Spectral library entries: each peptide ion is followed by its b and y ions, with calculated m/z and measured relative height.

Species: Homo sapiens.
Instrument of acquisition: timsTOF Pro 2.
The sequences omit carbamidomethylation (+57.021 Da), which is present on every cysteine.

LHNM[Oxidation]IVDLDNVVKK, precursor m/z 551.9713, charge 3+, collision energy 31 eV
365.193 88 b3
374.276 395 y3
408.253 418 y7++
420.208 469 b7++
465.766 432 y8++
473.345 358 y4
512.229 999 b4
515.301 437 y9++
587.388 372 y5
625.313 683 b5
702.382 437 y12++
702.414 925 y6
724.381 539 b6
815.499 432 y7
839.408 859 b7
930.525 883 y8
952.492 209 b8
1029.594 451 y9
1067.519 232 b9
1181.562 214 b10
1379.699 153 b12

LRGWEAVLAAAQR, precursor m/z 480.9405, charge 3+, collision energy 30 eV
303.178 295 y2
357.190 225 b6++
374.215 310 y3
445.252 347 y4
513.293 240 b4
516.289 855 y5
557.804 402 y10++
629.373 999 y6
642.336 317 b5
713.373 737 b6
728.441 221 y7
812.441 435 b7
925.525 210 b8
1138.637 166 b11

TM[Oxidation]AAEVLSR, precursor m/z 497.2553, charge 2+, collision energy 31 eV
249.090 510 b2
320.127 348 b3
391.165 869 b4
474.303 250 y4
520.207 815 b5
603.346 597 y5
674.383 825 y6
745.420 999 y7
892.456 348 y8

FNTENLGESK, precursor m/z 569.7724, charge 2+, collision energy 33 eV
262.119 344 b2
363.166 999 b3
363.187 333 y3
420.209 48 y4
533.293 344 y5
647.336 259 y6
776.357 360 b7
776.378 534 y7
877.426 539 y8
991.469 111 y9
992.432 143 b9

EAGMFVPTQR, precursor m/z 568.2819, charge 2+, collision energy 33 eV
258.108 359 b3
303.178 270 y2
389.149 473 b4
404.225 235 y3
501.278 999 y4
536.217 373 b5
600.346 409 y5
635.286 78 b6
747.415 786 y6
878.455 412 y7
935.477 352 y8
1006.514 217 y9

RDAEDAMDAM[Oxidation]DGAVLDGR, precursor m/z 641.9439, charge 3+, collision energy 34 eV
232.140 454 y2
347.167 408 y3
395.163 495 b7++
460.251 628 y4
472.215 426 b4
475.224 664 y9++
488.195 302 b9++
510.743 330 y10++
559.320 669 y5
587.242 458 b5
619.227 403 b11++
630.357 532 y6
647.737 298 b12++
658.279 825 b6
687.378 724 y7
789.320 293 b7
789.332 261 b15++
791.330 206 y15++
802.405 999 y8
904.346 806 b8
949.441 302 y9
975.384 472 b9
1020.478 229 y10
1122.419 298 b10
1135.505 211 y11
1266.545 156 y12
1365.505 252 b13

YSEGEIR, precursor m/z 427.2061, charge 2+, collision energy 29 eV
251.103 268 b2
288.203 374 y2
474.267 608 y4
603.310 301 y5
690.342 999 y6

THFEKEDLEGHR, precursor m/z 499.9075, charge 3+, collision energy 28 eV
239.114 106 b2
306.167 372 y5++
312.178 186 y2
363.680 165 y6++
369.199 783 y3
386.182 189 b3
386.685 263 b6++
444.198 491 b7++
492.249 508 y8++
498.242 919 y4
500.740 884 b8++
515.225 228 b4
556.770 443 y9++
565.262 257 b9++
593.772 287 b10++
611.326 591 y5
630.304 999 y10++
643.320 296 b5
662.302 59 b11++
698.834 225 y11++
726.353 313 y6
772.362 124 b6
855.396 656 y7
887.389 145 b7
983.490 207 y8
1000.473 74 b8
1112.533 112 y9
1129.516 154 b9
1186.537 124 b10

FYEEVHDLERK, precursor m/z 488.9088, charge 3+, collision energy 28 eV
303.214 118 y2
311.139 92 b2
399.217 292 y6++
432.257 20 y3
440.182 100 b3
448.751 316 y7++
513.272 385 y8++
545.341 128 y4
569.224 104 b4
577.794 999 y9++
659.325 793 y10++
659.807 394 b10++
660.367 483 y5
797.426 363 y6
805.352 100 b6
896.495 82 y7
1025.537 202 y8

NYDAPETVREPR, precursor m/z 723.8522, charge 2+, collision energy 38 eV
272.172 641 y2
278.114 631 b2
393.140 999 b3
401.214 820 y3
464.178 558 b4
561.230 284 b5
983.527 400 y8
1046.490 536 b9
1054.564 957 y9
1169.591 137 y10
1175.533 231 b10

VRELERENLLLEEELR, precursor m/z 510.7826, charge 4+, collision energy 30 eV
288.203 443 y2
385.219 384 b3
417.246 240 y3
456.749 266 b7++
513.770 312 b8++
546.288 793 y4
570.312 619 b9++
626.854 999 b10++
627.346 746 b5
675.331 371 y5
683.396 485 b11++
788.415 405 y6
901.499 337 y7
912.490 236 b7
1026.533 223 b8

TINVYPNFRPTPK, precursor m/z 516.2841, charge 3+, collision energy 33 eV
215.139 307 b2
244.166 447 y2
442.266 202 y4
478.769 600 y8++
560.301 679 y9++
598.367 157 y5
666.857 294 y11++
745.436 310 y6
859.478 202 y7
956.531 999 y8
1119.595 375 y9
1218.663 415 y10

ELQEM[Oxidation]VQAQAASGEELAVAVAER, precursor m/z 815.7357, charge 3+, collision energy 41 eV
371.193 392 b3
375.199 478 y3
474.267 295 y4
500.235 376 b4
545.304 999 y5
572.304 365 y11++
644.373 349 y6
647.271 440 b5
715.410 360 y7
746.339 537 b6
786.405 54 y16++
828.494 440 y8
850.434 290 y17++
874.398 311 b7
945.435 199 b8
957.536 370 y9
1073.493 252 b9
1143.600 279 y11
1158.579 247 y22++
1215.567 102 b11
1230.632 344 y12
1301.670 306 y13
1359.621 54 b13
1372.707 226 y14
1617.706 306 b15

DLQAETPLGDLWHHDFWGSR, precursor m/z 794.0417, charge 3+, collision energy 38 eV
229.118 551 b2
357.177 602 b3
557.257 314 b5
652.320 273 y5
658.304 319 b6
670.818 366 y10++
728.331 474 y11++
756.842 381 y12++
767.347 160 y6
813.384 124 y13++
861.910 999 y14++
904.406 118 y7
912.434 309 y15++
976.956 598 y16++
1012.474 479 y17++
1041.465 237 y8
1076.503 330 y18++
1512.677 196 y12